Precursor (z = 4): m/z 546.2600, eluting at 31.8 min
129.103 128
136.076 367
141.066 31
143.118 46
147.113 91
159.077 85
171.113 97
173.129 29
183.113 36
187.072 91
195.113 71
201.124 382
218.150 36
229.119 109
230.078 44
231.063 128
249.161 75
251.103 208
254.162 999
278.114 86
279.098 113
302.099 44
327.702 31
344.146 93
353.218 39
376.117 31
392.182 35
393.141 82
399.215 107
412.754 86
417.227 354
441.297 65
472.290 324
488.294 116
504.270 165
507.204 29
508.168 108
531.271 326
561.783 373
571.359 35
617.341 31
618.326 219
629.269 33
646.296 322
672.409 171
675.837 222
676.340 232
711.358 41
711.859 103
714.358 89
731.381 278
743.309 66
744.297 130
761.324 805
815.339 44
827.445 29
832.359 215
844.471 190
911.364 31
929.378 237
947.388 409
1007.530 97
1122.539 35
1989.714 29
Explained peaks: 254.162 is b2 | 761.324 is b6 | 947.388 is b8 | 201.124 is y2-NH3 | 561.783 is y9(2+) | 136.076 is imm(Y) | 417.227 is b3 | 531.271 is b4 | 646.296 is b5 | 731.381 is y6 | 929.378 is b8-H2O | 676.340 is y11(2+) 13C | 675.837 is y11(2+) | 618.326 is y10(2+) | 832.359 is b7 | 251.103 is internal DY-CO | 844.471 is y7 | 504.270 is y8(2+) | 744.297 is b6-NH3 | 231.063 is internal DD | 129.103 is y1-H2O | 488.294 is y4 | 279.098 is internal DY | 229.119 is internal DI | 508.168 is internal YNDD | 399.215 is b3-H2O | 1007.530 is y8 | 344.146 is internal DID | 147.113 is y1 | 187.072 is internal DA | 714.358 is y6-NH3 | 278.114 is internal YN | 159.077 is internal DA-CO | 393.141 is internal YND | 743.309 is b6-H2O | 230.078 is internal ND | 815.339 is b7-NH3 | 302.099 is internal DDA | 711.358 is y12(2+) | 218.150 is y2 | 392.182 is internal IDY | 629.269 is b5-NH3 | 617.341 is y5 | 827.445 is y7-NH3
Call: RPYNDDADIDYINERNAK
How sure: 99%
Modifications: none; Chemical formula: C92H140N28O34; Calculated monoisotopic mass: 2181.0087 Da; Mass error: +1.0 ppm; Matched intensity: 86%; Bonds covered: 15 of 17; Organism: Homo sapiens; Residues the ladder does not order: R1-P2, R15-N16

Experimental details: The sample was prepared from Homo sapiens. Cleaved with trypsin. Note that fragmentation was by HCD.